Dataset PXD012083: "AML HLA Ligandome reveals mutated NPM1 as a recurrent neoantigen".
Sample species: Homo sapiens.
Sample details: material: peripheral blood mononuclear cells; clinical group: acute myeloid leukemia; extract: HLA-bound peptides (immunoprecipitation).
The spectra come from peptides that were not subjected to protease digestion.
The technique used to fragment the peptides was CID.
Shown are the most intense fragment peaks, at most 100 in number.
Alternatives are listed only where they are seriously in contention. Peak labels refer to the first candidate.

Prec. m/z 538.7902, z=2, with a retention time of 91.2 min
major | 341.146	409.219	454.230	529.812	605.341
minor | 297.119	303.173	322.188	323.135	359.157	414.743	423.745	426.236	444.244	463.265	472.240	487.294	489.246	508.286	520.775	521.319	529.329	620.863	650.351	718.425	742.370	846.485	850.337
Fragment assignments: y5^2 303.173, y2 322.188, b3-H2O 341.146, b3 359.157, y3 409.219, y7-H2O^2 414.743, y7^2 423.745, a4 444.244, b4-H2O 454.230, b4 472.240, y4 508.286, y5 605.341, b6-H2O 650.351, y6 718.425, y7 846.485
Putative peptide: ETQLPVSFR - 0.99
Theoretical neutral mass: 1075.5662 Da
Error: -0.3 ppm
Explained intensity: 79%
Cleavages seen: 6 of 8
Source protein: U5 small nuclear ribonucleoprotein 200 kDa helicase (SNRNP200, O75643)
Observed mass: 1075.566 Da
Residues whose order the peaks leave open: E1-T2, F8-R9